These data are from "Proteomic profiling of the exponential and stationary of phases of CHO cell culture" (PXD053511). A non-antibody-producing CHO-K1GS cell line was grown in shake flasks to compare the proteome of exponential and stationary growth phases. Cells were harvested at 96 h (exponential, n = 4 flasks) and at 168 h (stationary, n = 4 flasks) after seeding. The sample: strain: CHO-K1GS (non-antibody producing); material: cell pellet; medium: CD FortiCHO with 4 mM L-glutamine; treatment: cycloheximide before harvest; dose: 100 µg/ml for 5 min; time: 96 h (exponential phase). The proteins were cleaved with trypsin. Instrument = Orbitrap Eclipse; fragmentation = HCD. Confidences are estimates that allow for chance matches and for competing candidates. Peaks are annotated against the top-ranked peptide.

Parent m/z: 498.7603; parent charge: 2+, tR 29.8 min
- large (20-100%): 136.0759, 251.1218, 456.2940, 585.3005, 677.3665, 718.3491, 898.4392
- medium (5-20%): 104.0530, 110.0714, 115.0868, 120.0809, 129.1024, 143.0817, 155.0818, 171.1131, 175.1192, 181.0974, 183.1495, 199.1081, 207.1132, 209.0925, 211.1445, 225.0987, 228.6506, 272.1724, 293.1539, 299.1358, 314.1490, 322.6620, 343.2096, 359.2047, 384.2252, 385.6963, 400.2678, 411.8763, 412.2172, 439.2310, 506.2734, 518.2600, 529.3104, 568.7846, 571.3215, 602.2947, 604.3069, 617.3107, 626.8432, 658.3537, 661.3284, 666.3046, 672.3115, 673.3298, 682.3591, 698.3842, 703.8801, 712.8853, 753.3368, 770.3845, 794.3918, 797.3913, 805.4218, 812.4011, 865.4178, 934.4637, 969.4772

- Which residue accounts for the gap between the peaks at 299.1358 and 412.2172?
  The spacing comes out at 113.0814. That corresponds to leucine or isoleucine (L/I), residue mass 113.0841.

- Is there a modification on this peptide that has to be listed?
  No, none to report.

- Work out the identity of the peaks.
  175.1192: y1, 272.1724: y2, 359.2047: y3, 585.3005: y5, 293.1539: y5++, 698.3842: y6, 299.1358: b4, 412.2172: b5, 384.2252: a5

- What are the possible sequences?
  1) SGGPLPESPR - very high, 99%
Looks chimeric with: GHTSFVNSC[Carbamidomethyl]YPAR (3+), giving 343.2096: y3, 506.2734: y4, 666.3046: y5, 753.3368: y6